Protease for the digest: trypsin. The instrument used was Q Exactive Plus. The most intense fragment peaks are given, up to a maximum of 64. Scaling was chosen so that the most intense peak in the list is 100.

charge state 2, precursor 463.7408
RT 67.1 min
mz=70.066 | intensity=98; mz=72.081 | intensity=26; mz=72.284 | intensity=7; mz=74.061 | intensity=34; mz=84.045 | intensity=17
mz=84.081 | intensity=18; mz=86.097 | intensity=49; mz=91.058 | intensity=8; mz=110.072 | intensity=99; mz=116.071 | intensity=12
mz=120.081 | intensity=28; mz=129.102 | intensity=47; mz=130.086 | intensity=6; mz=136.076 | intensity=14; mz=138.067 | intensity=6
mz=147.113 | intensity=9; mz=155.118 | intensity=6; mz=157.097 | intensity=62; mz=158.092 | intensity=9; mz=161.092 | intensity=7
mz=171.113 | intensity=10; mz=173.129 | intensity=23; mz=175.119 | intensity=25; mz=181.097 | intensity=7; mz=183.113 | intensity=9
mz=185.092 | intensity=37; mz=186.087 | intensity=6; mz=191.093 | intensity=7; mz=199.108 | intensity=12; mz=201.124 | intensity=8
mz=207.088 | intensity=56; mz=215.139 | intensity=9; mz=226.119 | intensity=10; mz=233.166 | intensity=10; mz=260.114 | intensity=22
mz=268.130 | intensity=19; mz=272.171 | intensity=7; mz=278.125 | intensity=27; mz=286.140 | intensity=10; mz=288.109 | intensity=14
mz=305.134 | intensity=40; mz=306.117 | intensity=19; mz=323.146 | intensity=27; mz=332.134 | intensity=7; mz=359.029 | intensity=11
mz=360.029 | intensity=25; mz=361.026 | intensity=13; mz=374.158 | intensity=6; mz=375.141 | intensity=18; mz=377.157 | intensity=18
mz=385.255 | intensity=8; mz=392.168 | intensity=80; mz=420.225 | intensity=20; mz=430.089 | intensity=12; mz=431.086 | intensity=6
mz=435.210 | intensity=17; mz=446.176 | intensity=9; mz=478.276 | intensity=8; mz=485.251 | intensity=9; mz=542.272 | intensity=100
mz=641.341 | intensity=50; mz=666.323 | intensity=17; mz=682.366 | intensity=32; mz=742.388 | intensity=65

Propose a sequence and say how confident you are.
SPTVGYFR
Probability: 99%

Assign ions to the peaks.
| m/z | ion |
|---|---|
| 542.272 | y4 |
| 70.066 | immonium P |
| 742.388 | y6 |
| 157.097 | a2 |
| 641.341 | y5 |
| 185.092 | b2 |
| 74.061 | immonium T |
| 120.081 | immonium F |
| 72.081 | immonium V |
| 175.119 | y1 |
| 420.225 | y7^2 |
| 268.130 | b3-18 |
| 136.076 | immonium Y |
| 286.140 | b3 |
| 158.092 | y1-17 |
| 485.251 | y3 |

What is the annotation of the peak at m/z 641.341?
That's y5 at m/z 641.341, in other words the last 5 residues (VGYFR), charge 1+.

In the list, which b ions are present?
b2 and b3.

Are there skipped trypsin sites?
None present.